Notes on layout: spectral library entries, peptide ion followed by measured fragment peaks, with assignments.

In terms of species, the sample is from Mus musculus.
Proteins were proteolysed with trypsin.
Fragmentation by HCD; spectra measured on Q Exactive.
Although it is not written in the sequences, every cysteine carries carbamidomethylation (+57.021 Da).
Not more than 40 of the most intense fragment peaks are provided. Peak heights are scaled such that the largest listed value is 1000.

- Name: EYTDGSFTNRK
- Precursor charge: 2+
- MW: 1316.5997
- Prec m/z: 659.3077
m/e          I            label
91.782       409
110.072      235
120.081      256          imm(F)
129.103      321          y1-18
136.076      584          imm(Y)
147.113      357          y1
158.092      204
169.097      580
175.119      792
247.108      295
265.118      1000         a2
269.005      213
275.103      271          b2-18
293.114      331          b2
314.172      272
328.199      239
405.216      702          y7(2+)
417.257      272          y3
462.729      236          y8(2+)
485.247      298
486.252      612
503.743      224
513.253      612          y9(2+)
518.306      419          y4
537.235      464
539.270      231
550.254      258
558.239      295
560.307      220
631.817      225
640.376      342
641.805      231
650.301      668          p-18(2+)
665.371      305          y5
683.268      455
796.346      563
809.423      785          y7
924.459      231          y8
1025.495     523          y9
1294.637     224
Posterior probability: 99%

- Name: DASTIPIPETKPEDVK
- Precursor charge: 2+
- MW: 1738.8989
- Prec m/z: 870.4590
m/e          I            label
129.102      71           y1-18
147.113      77           y1
159.077      100          a2
159.091      67
183.149      108          IP-28 internal
187.071      151          b2
187.107      125
211.144      88           IP internal
227.102      57           PE internal
246.182      127          y2
256.094      126          b3-18
262.151      67
300.155      69
328.151      88           PET internal
339.130      449
341.218      184
357.140      617          b4-18
375.150      216          b4
413.164      113
442.228      57
452.214      141
456.247      122          PETK internal
460.240      132
470.222      248          b5-18
521.775      118          y9(2+)
522.278      185
587.303      153          y5
626.841      125          y11(2+)
627.352      101
714.342      195
715.403      71           y6
770.433      60
797.356      70
969.516      64
1007.505     97           b10-18
1015.518     210
1042.544     540          y9
1044.547     84
1252.676     1000         y11
1427.682     203
Posterior probability: 99%